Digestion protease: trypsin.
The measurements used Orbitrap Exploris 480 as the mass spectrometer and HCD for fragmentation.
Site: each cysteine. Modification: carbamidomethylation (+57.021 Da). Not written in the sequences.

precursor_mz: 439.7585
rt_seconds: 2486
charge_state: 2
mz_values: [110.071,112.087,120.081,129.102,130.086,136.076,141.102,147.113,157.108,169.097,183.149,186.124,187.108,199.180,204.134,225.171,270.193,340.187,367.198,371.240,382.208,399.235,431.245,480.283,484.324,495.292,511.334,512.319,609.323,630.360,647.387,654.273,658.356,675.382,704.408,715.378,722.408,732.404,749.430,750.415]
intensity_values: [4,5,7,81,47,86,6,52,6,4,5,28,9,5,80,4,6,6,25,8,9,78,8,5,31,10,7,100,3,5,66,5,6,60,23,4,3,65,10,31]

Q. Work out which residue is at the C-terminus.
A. K = lysine.

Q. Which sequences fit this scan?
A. RIEIYGK 99%

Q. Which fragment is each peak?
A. 112.087 [imm. R-NH3] | 129.102 [y1-H2O] | 130.086 [y1-NH3] | 136.076 [imm. Y] | 147.113 [y1] | 186.124 [y2-H2O] | 187.108 [y2-NH3] | 204.134 [y2] | 270.193 [b2] | 367.198 [y3] | 371.240 [a3] | 382.208 [b3-NH3] | 399.235 [b3] | 431.245 [prec-NH3++] | 480.283 [y4] | 484.324 [a4] | 495.292 [b4-NH3] | 512.319 [b4] | 609.323 [y5] | 647.387 [a5] | 658.356 [b5-NH3] | 675.382 [b5] | 704.408 [a6] | 715.378 [b6-NH3] | 722.408 [y6] | 732.404 [b6]

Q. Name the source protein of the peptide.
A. Succinyl-CoA synthetase subunit beta (GQ588_06370, A0A857DJE4), residues 389 to 395.